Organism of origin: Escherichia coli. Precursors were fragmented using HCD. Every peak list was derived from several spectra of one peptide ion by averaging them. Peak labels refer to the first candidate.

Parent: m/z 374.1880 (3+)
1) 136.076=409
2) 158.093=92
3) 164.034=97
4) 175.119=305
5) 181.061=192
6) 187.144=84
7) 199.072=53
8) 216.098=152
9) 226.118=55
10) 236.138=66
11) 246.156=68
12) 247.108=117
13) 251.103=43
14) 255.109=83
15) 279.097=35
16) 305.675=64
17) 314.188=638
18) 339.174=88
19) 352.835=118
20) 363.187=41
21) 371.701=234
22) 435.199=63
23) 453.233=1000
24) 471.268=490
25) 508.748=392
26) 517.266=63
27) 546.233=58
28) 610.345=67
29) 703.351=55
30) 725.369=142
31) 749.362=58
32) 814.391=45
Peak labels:
136.076 imm Y
158.093 y1-NH3
175.119 y1
199.072 b2-NH3
216.098 b2
226.118 int(PQ)
236.138 y4++
246.156 y2
251.103 int(YD-CO)
279.097 int(YD)
305.675 y5-NH3++
314.188 y5++
363.187 y6-NH3++
371.701 y6++
435.199 int(YDR)
453.233 y7++
471.268 y4
508.748 y8-NH3++
517.266 y8++
610.345 y5-NH3
725.369 y6-NH3
Proposed peptide: SQYDRPQAR
ID confidence: confident
Other candidates: n/a
Mods: none
Matched intensity: 82%
From protein: Bifunctional aldehyde-alcohol dehydrogenase AdhE (adhE, P0A9Q7)
Protein positions: 764-772
Residues the ladder does not order: P6-Q7